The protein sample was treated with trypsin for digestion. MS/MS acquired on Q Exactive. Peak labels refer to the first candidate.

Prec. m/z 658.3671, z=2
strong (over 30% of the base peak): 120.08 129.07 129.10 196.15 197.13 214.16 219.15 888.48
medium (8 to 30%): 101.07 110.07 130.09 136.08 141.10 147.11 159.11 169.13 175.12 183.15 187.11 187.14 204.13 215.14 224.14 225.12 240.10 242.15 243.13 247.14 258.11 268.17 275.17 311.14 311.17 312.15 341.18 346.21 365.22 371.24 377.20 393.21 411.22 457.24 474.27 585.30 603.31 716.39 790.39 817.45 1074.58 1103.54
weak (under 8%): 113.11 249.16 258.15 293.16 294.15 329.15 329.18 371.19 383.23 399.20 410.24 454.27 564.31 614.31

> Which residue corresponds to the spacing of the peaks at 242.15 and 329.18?
Gap: 87.03 | Match: serine (S) | Residue mass: 87.03

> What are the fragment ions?
147.11 = y1 +K; 204.13 = y2 +G; 275.17 = y3 +A; 346.21 = y4 +A; 474.27 = y5 +Q; 603.31 = y6 +E; 716.39 = y7 +I; 817.45 = y8 +T; 888.48 = y9 +A; 1074.58 = y11 +SV; 242.15 = b2 +QI; 329.18 = b3 +S; 129.10 = y1-H2O; 130.09 = y1-NH3; 187.11 = y2-NH3; 258.15 = y3-NH3; 457.24 = y5-NH3; 585.30 = y6-H2O; 224.14 = b2-H2O; 225.12 = b2-NH3; 311.17 = b3-H2O; 312.15 = b3-NH3; 410.24 = b4-H2O; 411.22 = b4-NH3; 101.07 = a1; 214.16 = a2; 129.07 = AG internal; 187.14 = TI-CO internal; 197.13 = TI-H2O internal; 215.14 = TI internal; 240.10 = EQ-H2O internal; 243.13 = IE internal; 258.11 = EQ internal; 371.19 = IEQ internal

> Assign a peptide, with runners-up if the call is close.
{"QISVATIEQAAGK": "almost certain, 99%"}

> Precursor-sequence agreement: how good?
Expected m/z 658.3644; deviation +4.0 ppm.